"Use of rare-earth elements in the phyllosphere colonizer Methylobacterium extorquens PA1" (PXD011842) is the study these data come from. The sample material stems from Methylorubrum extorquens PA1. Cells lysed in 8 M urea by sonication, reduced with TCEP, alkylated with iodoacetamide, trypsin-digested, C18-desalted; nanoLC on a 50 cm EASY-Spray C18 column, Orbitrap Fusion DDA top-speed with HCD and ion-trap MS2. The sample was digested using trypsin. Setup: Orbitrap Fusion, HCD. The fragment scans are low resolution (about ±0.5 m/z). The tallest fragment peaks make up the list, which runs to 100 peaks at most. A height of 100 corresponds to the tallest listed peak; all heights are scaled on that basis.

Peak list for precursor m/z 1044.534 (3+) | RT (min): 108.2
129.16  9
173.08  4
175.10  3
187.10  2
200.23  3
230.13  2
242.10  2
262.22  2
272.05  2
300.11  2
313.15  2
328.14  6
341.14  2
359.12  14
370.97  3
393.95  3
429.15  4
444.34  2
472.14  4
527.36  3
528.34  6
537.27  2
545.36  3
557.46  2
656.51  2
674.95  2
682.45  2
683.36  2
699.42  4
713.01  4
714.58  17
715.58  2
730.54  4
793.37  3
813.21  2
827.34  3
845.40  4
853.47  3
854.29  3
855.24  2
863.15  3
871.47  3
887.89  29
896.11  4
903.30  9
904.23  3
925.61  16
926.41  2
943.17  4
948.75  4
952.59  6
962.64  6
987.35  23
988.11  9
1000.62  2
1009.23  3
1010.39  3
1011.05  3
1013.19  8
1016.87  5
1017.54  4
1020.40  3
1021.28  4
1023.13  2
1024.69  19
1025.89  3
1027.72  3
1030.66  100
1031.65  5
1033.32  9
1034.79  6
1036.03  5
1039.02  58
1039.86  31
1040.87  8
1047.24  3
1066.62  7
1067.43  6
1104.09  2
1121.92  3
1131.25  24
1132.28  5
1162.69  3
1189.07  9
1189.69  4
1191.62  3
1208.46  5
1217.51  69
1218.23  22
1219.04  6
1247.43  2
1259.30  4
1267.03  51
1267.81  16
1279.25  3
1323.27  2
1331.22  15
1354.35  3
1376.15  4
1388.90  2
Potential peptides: {"[Carbamyl]-EGELKVGDEVEVYVDRIENALGEAVISR": "likely, 80%"}
Measured neutral mass: 3130.580 Da
Ion assignments: 173.08 [b(1)], 175.10 [y(1)], 230.13 [b(2)], 262.22 [y(2)], 359.12 [b(3)], 472.14 [b(4)], 527.36 [y(5)-H2O], 545.36 [y(5)], 699.42 [b(6)], 714.58 [y(13)(2+)], 871.47 [b(8)], 887.89 [y(24)(3+)], 903.30 [y(16)(2+)], 925.61 [y(25)(3+)], 952.59 [y(17)(2+)], 987.35 [b(17)(2+) or y(27)(3+)], 1066.62 [y(19)(2+)], 1131.25 [y(20)(2+)], 1189.07 [y(21)(2+)], 1217.51 [y(22)(2+)], 1267.03 [y(23)(2+)]